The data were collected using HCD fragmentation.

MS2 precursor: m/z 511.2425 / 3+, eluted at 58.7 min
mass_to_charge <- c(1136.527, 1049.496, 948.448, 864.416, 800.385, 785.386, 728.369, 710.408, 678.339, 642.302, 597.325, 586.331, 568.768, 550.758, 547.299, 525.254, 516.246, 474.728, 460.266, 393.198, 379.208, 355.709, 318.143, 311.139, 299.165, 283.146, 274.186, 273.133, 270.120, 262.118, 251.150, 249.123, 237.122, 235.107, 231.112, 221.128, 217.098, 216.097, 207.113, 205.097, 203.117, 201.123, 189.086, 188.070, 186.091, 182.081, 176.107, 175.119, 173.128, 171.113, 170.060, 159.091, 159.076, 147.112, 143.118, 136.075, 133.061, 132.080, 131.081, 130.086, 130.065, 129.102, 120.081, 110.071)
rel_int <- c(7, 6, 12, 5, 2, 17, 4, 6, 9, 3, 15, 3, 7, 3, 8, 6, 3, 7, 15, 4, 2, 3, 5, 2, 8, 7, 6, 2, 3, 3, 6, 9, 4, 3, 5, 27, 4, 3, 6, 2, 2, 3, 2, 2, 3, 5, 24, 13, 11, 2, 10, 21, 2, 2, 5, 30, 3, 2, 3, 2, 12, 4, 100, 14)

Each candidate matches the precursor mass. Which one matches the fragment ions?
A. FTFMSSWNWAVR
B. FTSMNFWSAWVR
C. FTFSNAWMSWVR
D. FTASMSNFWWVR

The answer is C. Matched fragment ions of the b and y series: 6 for A, 5 for B, 12 for C and 5 for D.

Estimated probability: 99%
Interpreted peaks:
m/z 120.081: imm F
m/z 221.128: a2
m/z 159.091: imm W
m/z 460.266: y3
m/z 175.119: y1
m/z 678.339: y5
m/z 249.123: b2
m/z 547.299: y4
m/z 1136.527: y9
m/z 568.768: y9^2
m/z 274.186: y2
m/z 1049.496: y8
m/z 207.113: internal FS-CO
m/z 525.254: y8^2
m/z 231.112: b2-H2O
m/z 864.416: y6
m/z 217.098: internal FS-H2O
m/z 642.302: y10^2
m/z 235.107: internal FS
m/z 516.246: y8-H2O^2